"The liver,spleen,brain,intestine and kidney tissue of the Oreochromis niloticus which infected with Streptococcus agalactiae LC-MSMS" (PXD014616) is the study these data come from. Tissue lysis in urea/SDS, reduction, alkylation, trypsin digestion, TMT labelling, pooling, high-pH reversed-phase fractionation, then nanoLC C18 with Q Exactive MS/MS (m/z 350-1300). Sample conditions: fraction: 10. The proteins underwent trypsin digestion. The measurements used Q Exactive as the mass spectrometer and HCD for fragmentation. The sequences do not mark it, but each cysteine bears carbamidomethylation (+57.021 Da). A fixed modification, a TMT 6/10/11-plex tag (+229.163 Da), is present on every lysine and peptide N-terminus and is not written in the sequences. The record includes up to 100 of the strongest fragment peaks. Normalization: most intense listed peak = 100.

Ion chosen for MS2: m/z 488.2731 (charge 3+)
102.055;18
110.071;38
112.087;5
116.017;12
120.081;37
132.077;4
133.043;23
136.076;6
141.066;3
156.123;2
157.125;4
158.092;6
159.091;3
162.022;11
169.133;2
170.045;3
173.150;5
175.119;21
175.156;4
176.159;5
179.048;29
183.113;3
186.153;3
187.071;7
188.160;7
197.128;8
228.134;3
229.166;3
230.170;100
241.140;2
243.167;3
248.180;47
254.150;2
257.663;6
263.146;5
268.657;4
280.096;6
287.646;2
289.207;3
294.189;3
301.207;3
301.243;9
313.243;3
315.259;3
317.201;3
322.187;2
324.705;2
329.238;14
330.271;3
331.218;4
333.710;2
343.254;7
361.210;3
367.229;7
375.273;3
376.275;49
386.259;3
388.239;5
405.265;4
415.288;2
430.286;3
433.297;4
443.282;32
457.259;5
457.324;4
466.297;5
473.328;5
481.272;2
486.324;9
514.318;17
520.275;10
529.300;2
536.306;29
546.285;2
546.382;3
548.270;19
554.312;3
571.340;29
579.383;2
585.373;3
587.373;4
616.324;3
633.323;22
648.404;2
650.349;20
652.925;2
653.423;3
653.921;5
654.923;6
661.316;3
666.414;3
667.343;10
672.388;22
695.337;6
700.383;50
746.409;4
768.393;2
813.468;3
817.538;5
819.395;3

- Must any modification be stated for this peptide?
  None to report.

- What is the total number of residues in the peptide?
  9 residues in total.

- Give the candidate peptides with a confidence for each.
    VNAGELNCK: very high, 99%

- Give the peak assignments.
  {"376.275": "y1+", "536.306": "y2+", "268.657": "y2++", "650.349": "y3+", "329.238": "b1+", "443.282": "b2+", "514.318": "b3+", "571.340": "b4+", "700.383": "b5+", "813.468": "b6+", "633.323": "y3-NH3+", "746.409": "y4-NH3+", "554.312": "b4-NH3+", "301.243": "a1+", "415.288": "a2+", "486.324": "a3+", "672.388": "a5+", "102.055": "imm(E)", "133.043": "imm(C(cam))", "230.170": "whole tag"}

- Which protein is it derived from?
  inorganic diphosphatase (PPA1, A0A669F332), residues 236 to 244.

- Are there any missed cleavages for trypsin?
  Missed cleavages: none.

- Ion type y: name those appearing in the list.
  y1, y2 and y3.